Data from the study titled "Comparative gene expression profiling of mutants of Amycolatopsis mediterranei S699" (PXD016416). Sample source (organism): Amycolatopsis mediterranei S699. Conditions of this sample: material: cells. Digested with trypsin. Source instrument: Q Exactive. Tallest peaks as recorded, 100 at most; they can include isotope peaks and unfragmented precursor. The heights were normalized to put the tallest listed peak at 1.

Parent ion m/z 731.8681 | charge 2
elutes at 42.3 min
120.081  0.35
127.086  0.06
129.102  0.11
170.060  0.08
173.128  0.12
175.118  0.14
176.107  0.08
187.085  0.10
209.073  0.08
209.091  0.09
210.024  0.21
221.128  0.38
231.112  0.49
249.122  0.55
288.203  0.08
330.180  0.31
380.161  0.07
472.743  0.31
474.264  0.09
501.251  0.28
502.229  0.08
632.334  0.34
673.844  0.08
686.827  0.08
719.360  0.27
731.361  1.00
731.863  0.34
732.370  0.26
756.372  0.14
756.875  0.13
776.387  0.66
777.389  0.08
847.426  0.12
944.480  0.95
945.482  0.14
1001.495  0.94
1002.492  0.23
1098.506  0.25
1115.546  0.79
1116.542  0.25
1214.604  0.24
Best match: FTVNGPAGSGTGELR
Confidence: 0.99
Could also be: none
Modifications: none
Molecular formula: C62H99N19O22
Theoretical neutral mass: 1461.7212 Da
Error: +0.3 ppm
Backbone bonds with an ion: 11 of 14
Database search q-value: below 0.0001
From protein: YtkA-like domain-containing protein (RAM_02065, A0A9R0NQS9)
Organism: Amycolatopsis mediterranei
Measured neutral mass: 1461.722 Da
Residues the ladder does not order: F1-T2, G10-T11, G12-E13
Fragment matches: y10 = 944.48, y11 = 1001.50, y12 = 1115.55, y8 = 776.39, b2 = 249.12, b2-H2O = 231.11, a2 = 221.13, imm F = 120.08, p^2 = 731.86, y6 = 632.33, y10^2 = 472.74, b3-H2O = 330.18, y11^2 = 501.25, y7 = 719.36, p^2 iso1 = 732.37, y12 iso1 = 1116.54, y12-NH3 = 1098.51, y13 = 1214.60, y11 iso1 = 1002.49, y10 iso1 = 945.48, y1 = 175.12, y9 = 847.43, y4 = 474.26, b5-NH3 = 502.23, y2 = 288.20, y8 iso1 = 777.39